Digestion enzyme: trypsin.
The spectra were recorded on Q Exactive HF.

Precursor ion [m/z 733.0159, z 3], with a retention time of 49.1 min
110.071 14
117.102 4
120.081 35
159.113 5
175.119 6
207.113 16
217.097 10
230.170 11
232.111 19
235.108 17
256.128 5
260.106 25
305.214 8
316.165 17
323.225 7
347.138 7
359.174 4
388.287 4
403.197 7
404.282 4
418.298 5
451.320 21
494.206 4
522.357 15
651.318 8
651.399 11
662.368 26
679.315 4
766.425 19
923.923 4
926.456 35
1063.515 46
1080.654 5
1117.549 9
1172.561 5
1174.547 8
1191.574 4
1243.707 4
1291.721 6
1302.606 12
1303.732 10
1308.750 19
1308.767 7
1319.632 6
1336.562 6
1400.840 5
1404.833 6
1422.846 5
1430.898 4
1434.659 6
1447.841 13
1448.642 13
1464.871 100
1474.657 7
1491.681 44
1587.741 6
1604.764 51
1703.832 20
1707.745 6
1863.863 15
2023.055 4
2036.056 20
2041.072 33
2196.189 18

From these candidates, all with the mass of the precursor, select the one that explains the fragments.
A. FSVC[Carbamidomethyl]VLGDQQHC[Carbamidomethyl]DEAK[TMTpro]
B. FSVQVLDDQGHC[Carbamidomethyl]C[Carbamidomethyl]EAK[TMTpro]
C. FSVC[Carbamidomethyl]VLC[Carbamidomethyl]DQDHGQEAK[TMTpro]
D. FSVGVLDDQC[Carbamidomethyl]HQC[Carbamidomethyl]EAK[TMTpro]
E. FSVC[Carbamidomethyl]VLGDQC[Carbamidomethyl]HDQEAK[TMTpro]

FSVC[Carbamidomethyl]VLGDQQHC[Carbamidomethyl]DEAK[TMTpro], choice A. Matching the b and y ions to the spectrum gives 15 for A, 5 for B, 9 for C, 6 for D and 12 for E.

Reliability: 0.99
What each peak is:
1604.764 → y_11+
1063.515 → y_6+
1491.681 → y_10+
120.081 → F immonium
926.456 → y_5+
260.106 → int. VC[Carbamidomethyl]
451.320 → y_1+
1703.832 → y_12+
766.425 → y_4+
232.111 → int. VC[Carbamidomethyl]-CO
235.108 → b_2+
316.165 → b_3-H2O+
207.113 → a_2+
522.357 → y_2+
1863.863 → y_13+
110.071 → H immonium
1302.606 → y_8-NH3+
651.399 → y_3+
217.097 → b_2-H2O+
305.214 → intact tag
1174.547 → y_7-NH3+
651.318 → y_8-H2O++
347.138 → int. SVC[Carbamidomethyl]
1474.657 → y_10-NH3+
1434.659 → y_9+
1319.632 → y_8+
1587.741 → y_11-NH3+
1191.574 → y_7+
923.923 → y_13-NH3++
494.206 → b_4+
359.174 → int. VC[Carbamidomethyl]V